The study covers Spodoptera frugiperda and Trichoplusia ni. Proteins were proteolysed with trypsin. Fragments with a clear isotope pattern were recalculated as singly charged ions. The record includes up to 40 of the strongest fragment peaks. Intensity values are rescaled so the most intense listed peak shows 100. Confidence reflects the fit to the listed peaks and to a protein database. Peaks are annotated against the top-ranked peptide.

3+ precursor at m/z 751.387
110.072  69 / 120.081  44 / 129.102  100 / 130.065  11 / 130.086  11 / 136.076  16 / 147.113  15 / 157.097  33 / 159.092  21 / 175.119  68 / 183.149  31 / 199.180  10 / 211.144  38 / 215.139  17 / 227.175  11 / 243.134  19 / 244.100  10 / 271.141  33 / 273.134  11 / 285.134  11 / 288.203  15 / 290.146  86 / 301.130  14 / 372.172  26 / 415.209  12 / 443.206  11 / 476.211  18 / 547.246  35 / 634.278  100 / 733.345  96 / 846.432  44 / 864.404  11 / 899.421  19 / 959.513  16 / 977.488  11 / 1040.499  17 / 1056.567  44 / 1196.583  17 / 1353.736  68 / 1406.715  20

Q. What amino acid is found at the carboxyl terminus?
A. The residue is arginine (R).

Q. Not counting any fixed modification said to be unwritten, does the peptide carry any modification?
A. None to report.

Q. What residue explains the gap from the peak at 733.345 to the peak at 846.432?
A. The gap equals 113.087 and corresponds to leucine or isoleucine (L/I), which has a residue mass of 113.084.

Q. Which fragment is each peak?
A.
  129.102 a2
  634.278 y6
  733.345 y7
  290.146 y2
  110.072 imm(H)
  175.119 y1
  1353.736 y13
  846.432 y8
  120.081 imm(F)
  1056.567 y10
  211.144 internal-LP
  547.246 y5
  157.097 b2
  271.141 b3
  183.149 internal-LP-CO
  159.092 imm(W)
  1406.715 b13
  899.421 b8
  476.211 y4
  1196.583 b11
  959.513 y9
  301.130 internal-NW
  415.209 y8-NH3++
  273.134 internal-NW-CO
  285.134 internal-FH
  227.175 internal-LI
  443.206 internal-ASFH
  199.180 internal-LI-CO

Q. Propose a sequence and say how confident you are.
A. GVNWASFHPSLPLIVSAADDR (0.99)

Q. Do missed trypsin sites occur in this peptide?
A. No missed cleavages.

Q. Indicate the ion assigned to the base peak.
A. m/z 129.102 = a2; the first 2 residues (GV), charge 1+, minus CO.

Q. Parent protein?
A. Coatomer subunit alpha (LOC118270806, A0A9R0DV21, Spodoptera frugiperda), residues 214 to 234; it is shared, with other genes numbering 1.